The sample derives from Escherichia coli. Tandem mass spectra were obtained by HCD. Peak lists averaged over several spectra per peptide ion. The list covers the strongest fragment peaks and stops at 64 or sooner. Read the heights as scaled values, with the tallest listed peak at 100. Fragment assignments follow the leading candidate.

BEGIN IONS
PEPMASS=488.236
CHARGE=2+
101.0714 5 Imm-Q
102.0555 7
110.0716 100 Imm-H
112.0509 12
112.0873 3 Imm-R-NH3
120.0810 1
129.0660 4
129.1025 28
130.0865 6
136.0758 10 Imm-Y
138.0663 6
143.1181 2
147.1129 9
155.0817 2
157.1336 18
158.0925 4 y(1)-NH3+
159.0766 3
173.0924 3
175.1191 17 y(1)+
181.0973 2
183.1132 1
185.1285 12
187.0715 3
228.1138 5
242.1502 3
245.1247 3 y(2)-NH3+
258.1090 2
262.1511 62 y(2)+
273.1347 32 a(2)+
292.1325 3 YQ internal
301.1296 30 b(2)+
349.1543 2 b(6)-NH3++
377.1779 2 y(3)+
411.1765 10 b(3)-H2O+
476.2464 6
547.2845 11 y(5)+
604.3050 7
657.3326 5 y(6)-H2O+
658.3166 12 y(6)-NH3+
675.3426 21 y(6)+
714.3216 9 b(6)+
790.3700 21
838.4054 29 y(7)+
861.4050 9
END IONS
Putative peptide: HYQGIDSR
How sure: 0.99
Other possibilities: none
Modified residues: none | Molecular formula: C41H62N14O14 | Calculated monoisotopic mass: 974.4570 Da | Explained intensity: 69% | Cleavages seen: 6 of 7 | Protein match: Pyrroloquinoline quinone transporter (pqqU, P76115) | Species: Escherichia coli | Order taken from the database: G4-I5